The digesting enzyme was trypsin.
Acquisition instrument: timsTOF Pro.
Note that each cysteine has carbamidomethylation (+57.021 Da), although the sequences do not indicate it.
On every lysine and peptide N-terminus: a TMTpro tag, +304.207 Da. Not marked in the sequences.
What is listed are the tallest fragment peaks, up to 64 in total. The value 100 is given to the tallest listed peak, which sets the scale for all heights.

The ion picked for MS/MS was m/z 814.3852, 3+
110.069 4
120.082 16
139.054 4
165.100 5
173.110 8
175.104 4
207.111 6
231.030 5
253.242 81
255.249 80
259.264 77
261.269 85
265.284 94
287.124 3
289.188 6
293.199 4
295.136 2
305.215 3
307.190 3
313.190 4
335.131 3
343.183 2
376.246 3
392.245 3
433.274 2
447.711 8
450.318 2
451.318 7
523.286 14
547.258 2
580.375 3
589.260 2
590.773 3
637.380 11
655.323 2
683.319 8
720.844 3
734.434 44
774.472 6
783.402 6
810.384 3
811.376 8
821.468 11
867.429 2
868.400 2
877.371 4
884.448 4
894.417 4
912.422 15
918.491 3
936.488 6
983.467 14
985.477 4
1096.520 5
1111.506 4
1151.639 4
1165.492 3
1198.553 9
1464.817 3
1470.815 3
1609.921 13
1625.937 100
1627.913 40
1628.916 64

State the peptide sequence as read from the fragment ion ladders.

The precursor appears at m/z 814.3852 with charge 3+; its neutral mass is 2440.134 Da.

y-ion ladder, read starting at the C-terminus, from H2O plus a proton (19.018):
y1 451.318: +432.300 = K(+304.21)
y? 637.380: +186.062 = a gap that may be W, or A + D, or E + G (this step gives no order)
y? 734.434: +97.054 = P
y? 821.468: +87.034 = S
y? 936.488: +115.020 = D
y? 1096.520: +160.032 = C(+57.02)
From the last y ion to the whole peptide (MH+): 1344.62 = residues not identified by this step

Series: b; read from: N-terminus; start: a proton (1.007):
b1 392.245: +391.238 = S with the terminal +304.21
b2 523.286: +131.041 = M
b3 683.319: +160.033 = C(+57.02)
b4 811.376: +128.057 = Q
b5 912.422: +101.046 = T
b6 983.467: +71.045 = A
b7 1111.506: +128.039 = Q
b8 1198.553: +87.047 = S

Across the two ladders, b 1198.553 to the complement of y 1096.520: 147.08 = F

The steps fix SMCQTAQSFCDSP[186.062]K, where a mass stands for residues that they leave open.

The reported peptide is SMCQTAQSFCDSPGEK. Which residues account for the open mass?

186.062 = GE (calculated 186.064)
Its calculated mass is 2440.132 Da, and the precursor gives 2440.134.

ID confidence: 0.99
Marked peaks:
- y1, 451.318
- y3, 637.380
- y4, 734.434
- y5, 821.468
- y6, 936.488
- y7, 1096.520
- b1, 392.245
- b2, 523.286
- b3, 683.319
- b4, 811.376
- b5, 912.422
- b6, 983.467
- b7, 1111.506
- b8, 1198.553
- y6-H2O, 918.491
- y10-H2O(2+), 720.844
- b5-H2O, 894.417
- a3, 655.323
- imm. F, 120.082
- whole tag, 305.215